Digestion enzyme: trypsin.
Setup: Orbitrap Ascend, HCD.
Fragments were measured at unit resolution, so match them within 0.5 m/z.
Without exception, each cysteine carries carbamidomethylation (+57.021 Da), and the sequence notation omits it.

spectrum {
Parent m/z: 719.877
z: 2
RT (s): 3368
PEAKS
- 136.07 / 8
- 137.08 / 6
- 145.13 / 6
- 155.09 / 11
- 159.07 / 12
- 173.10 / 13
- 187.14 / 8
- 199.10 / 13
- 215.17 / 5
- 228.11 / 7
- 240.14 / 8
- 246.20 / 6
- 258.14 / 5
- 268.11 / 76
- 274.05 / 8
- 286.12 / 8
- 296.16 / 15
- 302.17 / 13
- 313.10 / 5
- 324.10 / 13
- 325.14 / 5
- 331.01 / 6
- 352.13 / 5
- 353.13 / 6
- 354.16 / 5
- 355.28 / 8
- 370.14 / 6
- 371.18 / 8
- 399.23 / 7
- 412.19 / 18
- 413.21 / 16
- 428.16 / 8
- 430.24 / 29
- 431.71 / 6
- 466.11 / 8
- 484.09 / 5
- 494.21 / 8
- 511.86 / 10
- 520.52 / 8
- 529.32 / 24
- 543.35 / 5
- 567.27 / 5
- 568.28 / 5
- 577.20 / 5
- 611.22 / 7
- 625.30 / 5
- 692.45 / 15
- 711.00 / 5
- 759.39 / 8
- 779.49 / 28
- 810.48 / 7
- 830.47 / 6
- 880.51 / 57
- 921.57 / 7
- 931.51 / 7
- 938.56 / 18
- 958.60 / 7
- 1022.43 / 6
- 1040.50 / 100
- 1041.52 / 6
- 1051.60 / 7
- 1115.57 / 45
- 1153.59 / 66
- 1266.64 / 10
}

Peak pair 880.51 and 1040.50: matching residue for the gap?
Spacing 159.99 -> cysteine (C) with carbamidomethylation, residue mass 160.03.

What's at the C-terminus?
K, lysine.

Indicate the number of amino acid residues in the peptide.
12 amino acid residues.

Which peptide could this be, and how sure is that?
ATILCTSYVQFK[Label:13C(6)15N(2)] [0.99]

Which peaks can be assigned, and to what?
136.07: Imm-Y, 145.13: a2, 155.09: y1 or b2-H2O, 173.10: b2, 258.14: a3, 268.11: b3-H2O, 286.12: b3, 302.17: y2, 371.18: a4, 399.23: b4, 412.19: y3-H2O, 430.24: y3, 511.86: y8-H2O^2, 529.32: y4, 577.20: y9^2, 692.45: y5, 711.00: precursor-H2O^2, 779.49: y6, 880.51: y7, 1022.43: y8-H2O, 1040.50: y8, 1041.52: y8+i, 1153.59: y9, 1266.64: y10